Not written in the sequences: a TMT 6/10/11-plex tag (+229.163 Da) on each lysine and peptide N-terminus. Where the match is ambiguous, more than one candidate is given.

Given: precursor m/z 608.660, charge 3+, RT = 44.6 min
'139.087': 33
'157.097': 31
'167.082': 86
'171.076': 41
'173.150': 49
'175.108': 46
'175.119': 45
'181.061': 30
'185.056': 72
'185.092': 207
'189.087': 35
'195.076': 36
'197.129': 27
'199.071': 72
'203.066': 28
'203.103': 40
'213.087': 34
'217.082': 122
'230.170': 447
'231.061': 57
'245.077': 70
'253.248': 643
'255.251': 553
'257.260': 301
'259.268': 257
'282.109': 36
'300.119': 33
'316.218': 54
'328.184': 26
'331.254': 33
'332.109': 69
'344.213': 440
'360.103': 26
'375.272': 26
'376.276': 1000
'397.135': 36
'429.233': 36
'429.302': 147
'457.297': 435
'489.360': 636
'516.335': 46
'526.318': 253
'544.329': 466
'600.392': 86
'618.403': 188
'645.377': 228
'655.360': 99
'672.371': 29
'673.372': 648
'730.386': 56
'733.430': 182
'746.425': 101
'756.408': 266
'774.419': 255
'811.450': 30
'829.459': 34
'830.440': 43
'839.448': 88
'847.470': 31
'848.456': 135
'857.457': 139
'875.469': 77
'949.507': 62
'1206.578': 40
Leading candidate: NLSETTTDDELK [near certain]
Elemental formula: C71[13C]8H132N16[15N]2O30; Explained intensity: 73%; Species: Pisum sativum; Observed mass: 1822.958 Da; Stretches of unproven order: none
Assignments:
  175.11 internal TT-CO
  185.09 internal TT-H2O
  189.09 internal SE-CO
  199.07 internal SE-H2O
  203.07 internal DD-CO
  203.10 internal TT
  217.08 internal SE
  230.17 cleaved tag
  231.06 internal DD
  245.08 internal DE
  316.22 a1
  332.11 internal TDD
  344.21 b1
  360.10 internal DDE
  376.28 y1
  429.30 a2
  457.30 b2
  489.36 y2
  516.34 a3
  526.32 b3-H2O
  544.33 b3
  600.39 y3-H2O
  618.40 y3
  645.38 a4
  655.36 b4-H2O
  673.37 b4
  733.43 y4
  746.43 a5
  756.41 b5-H2O
  774.42 b5
  830.44 y5-H2O
  847.47 a6
  848.46 y5
  857.46 b6-H2O
  875.47 b6
  949.51 y6
  1206.58 b9

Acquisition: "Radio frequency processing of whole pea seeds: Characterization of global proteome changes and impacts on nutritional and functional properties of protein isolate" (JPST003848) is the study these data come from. Species: Lathyrus oleraceus subsp. oleraceus. Sample details: material: seed protein isolate. The peptides come from proteins digested with trypsin. Spectra were acquired on Q Exactive.